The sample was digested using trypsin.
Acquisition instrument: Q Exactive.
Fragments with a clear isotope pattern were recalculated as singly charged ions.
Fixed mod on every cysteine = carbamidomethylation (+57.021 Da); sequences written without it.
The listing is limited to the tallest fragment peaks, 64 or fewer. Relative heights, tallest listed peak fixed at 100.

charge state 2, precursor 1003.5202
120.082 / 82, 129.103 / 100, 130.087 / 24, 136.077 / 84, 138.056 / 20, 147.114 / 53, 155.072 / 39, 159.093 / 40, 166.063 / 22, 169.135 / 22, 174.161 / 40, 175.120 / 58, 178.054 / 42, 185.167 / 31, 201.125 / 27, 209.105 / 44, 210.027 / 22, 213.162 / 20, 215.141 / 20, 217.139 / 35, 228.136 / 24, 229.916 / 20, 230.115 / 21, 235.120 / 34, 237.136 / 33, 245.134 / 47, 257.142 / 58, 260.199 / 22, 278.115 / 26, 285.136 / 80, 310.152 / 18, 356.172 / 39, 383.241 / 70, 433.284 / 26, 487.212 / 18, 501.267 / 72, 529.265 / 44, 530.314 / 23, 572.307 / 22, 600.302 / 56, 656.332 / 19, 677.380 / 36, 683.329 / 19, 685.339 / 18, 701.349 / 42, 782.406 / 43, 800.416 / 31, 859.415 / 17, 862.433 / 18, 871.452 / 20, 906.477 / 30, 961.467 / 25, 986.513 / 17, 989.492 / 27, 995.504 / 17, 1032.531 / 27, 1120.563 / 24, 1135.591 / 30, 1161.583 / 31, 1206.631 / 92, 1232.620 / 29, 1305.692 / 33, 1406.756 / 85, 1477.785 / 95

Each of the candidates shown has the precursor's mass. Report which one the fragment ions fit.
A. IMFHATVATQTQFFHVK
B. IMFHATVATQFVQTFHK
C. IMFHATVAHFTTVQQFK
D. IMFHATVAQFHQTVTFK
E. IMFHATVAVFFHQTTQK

A. Number of matched b and y ions: 16 for A, 13 for B, 12 for C, 12 for D and 12 for E.

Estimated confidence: 99%
What each peak is: y_1 at 147.11, y_3 at 383.24, y_4 at 530.31, y_5 at 677.38, y_7 at 906.48, y_9 at 1135.59, y_10 at 1206.63, y_11 at 1305.69, y_12 at 1406.76, y_13 at 1477.79, b_2 at 245.13, b_4 at 529.27, b_5 at 600.30, b_6 at 701.35, b_7 at 800.42, b_8 at 871.45, y_1-H2O at 129.10, y_1-NH3 at 130.09, b_6-H2O at 683.33, b_7-H2O at 782.41, b_12-H2O^2 at 656.33, a_2 at 217.14, a_4 at 501.27, a_5 at 572.31, internal-TV at 201.13, internal-HA at 209.11, internal-TQ at 230.12, internal-HV at 237.14, internal-FH-CO at 257.14, internal-FH at 285.14, internal-HAT at 310.15, internal-FHA at 356.17, internal-MFHA at 487.21, Imm-F at 120.08